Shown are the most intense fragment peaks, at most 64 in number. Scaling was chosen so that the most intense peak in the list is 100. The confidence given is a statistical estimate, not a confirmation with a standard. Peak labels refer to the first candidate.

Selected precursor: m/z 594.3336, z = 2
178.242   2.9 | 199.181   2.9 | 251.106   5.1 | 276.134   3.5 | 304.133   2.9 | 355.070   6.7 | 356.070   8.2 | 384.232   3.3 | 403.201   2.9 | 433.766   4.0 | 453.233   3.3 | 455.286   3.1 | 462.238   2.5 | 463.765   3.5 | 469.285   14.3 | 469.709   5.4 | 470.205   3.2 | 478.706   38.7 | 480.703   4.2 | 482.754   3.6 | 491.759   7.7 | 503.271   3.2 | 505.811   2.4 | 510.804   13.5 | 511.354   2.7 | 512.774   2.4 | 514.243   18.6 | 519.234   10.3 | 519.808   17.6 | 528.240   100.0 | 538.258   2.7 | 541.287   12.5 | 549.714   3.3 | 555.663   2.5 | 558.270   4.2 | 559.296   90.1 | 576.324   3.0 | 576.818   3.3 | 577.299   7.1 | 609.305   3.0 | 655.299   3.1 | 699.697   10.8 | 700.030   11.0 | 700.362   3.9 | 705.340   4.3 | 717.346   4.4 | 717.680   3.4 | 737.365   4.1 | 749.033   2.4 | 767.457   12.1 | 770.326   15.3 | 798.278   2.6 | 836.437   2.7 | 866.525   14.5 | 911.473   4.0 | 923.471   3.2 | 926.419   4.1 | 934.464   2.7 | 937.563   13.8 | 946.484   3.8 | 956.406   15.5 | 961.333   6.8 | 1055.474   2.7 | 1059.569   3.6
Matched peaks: 251.106 (y2+ +TM); 558.270 (y5+ +HVA); 705.340 (y6+ +F); 946.484 (y8+ +LQ); 1059.569 (y9+ +L); 767.457 (b6+); 384.232 (b6++); 866.525 (b7+ +V); 433.766 (b7++); 937.563 (b8+ +A); 469.285 (b8++); 519.808 (b9++ +T); 304.133 (y3-H2O+); 403.201 (y4-H2O+); 510.804 (b9-H2O++)
Top hit: KLLQFHVATM
Estimated confidence: high
Formula: C55H90N14O13S | Calculated mass: 1186.6533 Da | Cleavages seen: 8 of 9 | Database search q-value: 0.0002 | Protein: DNA-directed RNA polymerase II subunit RPB1 (POLR2A, P24928) | Protein positions: 308-317 | Precursor neutral mass: 1186.653 Da
Looks chimeric with: HRTEMDWVL (2+), giving 655.299 (b5+); 770.326 (b6+); 956.406 (b7+); 1055.474 (b8+)

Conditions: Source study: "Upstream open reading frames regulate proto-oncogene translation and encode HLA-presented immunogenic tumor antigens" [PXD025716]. This sample is of Homo sapiens origin. Sample conditions: material: CD34-enriched hematopoietic progenitor cells from mobilized blood; clinical group: benign (no hematological malignancy); extract: HLA class I peptides (W6/32 immunoaffinity); method: nano-LC-MS/MS, Orbitrap Fusion Lumos, CID, positive. There was no protease digestion in this experiment. The fragmentation method was CID.